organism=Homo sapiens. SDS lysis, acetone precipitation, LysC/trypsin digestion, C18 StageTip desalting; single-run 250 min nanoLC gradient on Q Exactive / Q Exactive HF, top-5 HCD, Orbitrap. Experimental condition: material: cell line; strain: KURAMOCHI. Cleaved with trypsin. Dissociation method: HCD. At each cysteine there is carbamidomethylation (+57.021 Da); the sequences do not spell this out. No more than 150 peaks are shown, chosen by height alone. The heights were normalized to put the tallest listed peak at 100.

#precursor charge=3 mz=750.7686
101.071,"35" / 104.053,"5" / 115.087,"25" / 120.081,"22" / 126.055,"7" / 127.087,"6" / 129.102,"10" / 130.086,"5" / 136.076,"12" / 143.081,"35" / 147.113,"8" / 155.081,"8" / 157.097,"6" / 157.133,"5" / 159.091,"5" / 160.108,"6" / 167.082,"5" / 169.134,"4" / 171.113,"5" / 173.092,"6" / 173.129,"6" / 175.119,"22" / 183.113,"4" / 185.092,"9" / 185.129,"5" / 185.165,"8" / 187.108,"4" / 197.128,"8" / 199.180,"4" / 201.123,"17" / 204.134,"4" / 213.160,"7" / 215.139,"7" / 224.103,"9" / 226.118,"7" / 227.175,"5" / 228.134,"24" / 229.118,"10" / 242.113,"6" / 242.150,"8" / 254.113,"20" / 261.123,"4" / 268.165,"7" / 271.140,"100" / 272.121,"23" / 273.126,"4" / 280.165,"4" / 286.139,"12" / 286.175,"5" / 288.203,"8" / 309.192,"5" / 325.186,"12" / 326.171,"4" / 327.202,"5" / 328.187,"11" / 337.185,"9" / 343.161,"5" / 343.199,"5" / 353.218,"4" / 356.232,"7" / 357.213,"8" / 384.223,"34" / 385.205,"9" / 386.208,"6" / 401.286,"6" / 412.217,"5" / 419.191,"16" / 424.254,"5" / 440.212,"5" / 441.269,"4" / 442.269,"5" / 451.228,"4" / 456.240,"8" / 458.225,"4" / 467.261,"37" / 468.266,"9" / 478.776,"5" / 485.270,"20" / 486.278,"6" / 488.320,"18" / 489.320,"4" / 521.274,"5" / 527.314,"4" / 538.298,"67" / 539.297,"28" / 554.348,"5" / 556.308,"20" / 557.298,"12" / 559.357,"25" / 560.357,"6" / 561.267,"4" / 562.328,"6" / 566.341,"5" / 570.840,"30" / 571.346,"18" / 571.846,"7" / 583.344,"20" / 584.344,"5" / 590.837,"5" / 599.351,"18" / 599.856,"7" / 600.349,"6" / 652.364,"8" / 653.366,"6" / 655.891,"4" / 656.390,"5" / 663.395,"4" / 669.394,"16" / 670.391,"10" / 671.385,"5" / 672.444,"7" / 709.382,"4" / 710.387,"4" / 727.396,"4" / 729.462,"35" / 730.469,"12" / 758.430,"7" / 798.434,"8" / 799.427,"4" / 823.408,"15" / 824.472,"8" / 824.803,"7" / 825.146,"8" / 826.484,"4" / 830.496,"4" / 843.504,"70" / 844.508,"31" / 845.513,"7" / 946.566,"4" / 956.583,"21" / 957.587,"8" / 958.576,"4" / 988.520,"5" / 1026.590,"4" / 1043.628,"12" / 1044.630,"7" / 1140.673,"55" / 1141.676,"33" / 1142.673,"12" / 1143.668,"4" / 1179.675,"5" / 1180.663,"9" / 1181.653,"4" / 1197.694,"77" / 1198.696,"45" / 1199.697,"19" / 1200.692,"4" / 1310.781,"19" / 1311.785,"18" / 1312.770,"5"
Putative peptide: [Carbamyl]-VQITAIGDVLGPSINGLASLIR
Confidence: 99%
Modified residues: carbamylation on the N-terminus | Monoisotopic mass: 2249.2743 Da | Error: +4.3 ppm | Explained intensity: 78% | Precursor neutral mass: 2249.284 Da | Residues whose order the peaks leave open: G7-V9
Assignments:
271.140,b2
1197.694,y12
843.504,y8
538.298,b5-H2O
1140.673,y11
1198.696,y12 M+1
467.261,b4-H2O
143.081,b1
101.071,immonium Q
729.462,y7
384.223,b3
1141.676,y11 M+1
844.508,y8 M+1
570.840,y11 2+
539.297,b5-H2O M+1
559.357,y5
115.087,a1
228.134,internal IN
175.119,y1
956.583,y9
254.113,b2-NH3
485.270,b4
556.308,b5
1310.781,y13
1199.697,y12 M+2
1311.785,y13 M+1
488.320,y4
571.346,y11 2+ M+1
599.351,y12 2+
201.123,internal SI
669.394,b6
1043.628,y10
1142.673,y11 M+2
325.186,internal QIT-H2O
730.469,y7 M+1
286.139,internal IGD
328.187,internal DVL
670.391,b6 M+1
468.266,b4-H2O M+1
1180.663,y12-NH3
385.205,internal IGDV
185.092,internal PS
224.103,internal GPS-H2O
155.081,internal GP
242.150,internal QI
288.203,y2
185.165,internal VL-CO
652.364,b6-NH3
957.587,y9 M+1
197.128,internal IT-H2O
215.139,internal IT
213.160,internal VL
599.856,y12 2+ M+1
268.165,internal LGP
845.513,y8 M+2
672.444,y6
571.846,y11 2+ M+2
356.232,a3
1044.630,y10 M+1
157.097,internal PS-CO
562.328,y11-NH3 2+
242.113,internal GPS
127.087,internal GP-CO
560.357,y5 M+1
486.278,b4 M+1
401.286,y3
173.092,internal TA
653.366,b6-NH3 M+1
173.129,internal SI-CO
185.129,internal AI
412.217,internal PSIN
171.113,internal IG
656.390,y13 2+ M+1
343.199,internal QIT
286.175,internal ITA
157.133,internal AI-CO
1179.675,y12-H2O
590.837,y12-NH3 2+
227.175,internal LI
167.082,internal PS-H2O
183.113,internal SI-H2O
199.180,internal LI-CO
826.484,y8-NH3
1200.692,y12 M+3
489.320,y4 M+1
655.891,y13 2+
709.382,b7-NH3
1026.590,y10-NH3
1143.668,y11 M+3